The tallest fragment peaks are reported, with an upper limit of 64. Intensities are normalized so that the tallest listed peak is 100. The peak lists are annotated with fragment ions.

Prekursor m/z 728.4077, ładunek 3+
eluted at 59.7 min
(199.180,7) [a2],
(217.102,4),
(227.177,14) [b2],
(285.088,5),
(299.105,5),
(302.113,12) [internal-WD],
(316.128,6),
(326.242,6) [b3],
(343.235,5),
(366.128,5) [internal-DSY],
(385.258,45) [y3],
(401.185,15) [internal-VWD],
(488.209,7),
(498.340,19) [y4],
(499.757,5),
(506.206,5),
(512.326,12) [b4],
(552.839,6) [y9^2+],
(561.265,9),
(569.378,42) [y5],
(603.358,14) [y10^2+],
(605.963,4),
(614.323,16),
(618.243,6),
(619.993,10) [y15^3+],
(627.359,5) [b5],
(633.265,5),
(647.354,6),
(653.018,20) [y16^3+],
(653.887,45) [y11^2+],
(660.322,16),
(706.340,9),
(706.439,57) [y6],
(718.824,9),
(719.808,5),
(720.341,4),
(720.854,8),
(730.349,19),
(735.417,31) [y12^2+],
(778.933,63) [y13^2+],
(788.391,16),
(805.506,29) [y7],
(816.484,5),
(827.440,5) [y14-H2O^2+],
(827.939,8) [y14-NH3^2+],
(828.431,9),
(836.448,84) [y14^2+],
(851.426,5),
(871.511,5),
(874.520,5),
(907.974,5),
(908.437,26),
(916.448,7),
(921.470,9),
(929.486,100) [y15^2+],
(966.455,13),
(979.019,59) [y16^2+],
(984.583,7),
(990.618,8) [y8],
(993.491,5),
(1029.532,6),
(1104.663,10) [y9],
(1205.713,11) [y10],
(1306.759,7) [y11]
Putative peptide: LIVWDSYTTNK(+57.02)VHAIPLR, probable
Calculated monoisotopic mass: 2182.1899 Da
Mass error: +5.2 ppm
Backbone bonds with an ion: 14 of 17
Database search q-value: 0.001

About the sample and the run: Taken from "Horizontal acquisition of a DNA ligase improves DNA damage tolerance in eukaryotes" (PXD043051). The biological source of the sample is Adineta vaga. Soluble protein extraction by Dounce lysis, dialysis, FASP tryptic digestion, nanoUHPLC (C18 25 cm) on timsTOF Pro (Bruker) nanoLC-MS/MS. Recorded for this sample: material: whole animal soluble protein extract. Digestion protease: trypsin. Note that the instrument was timsTOF Pro.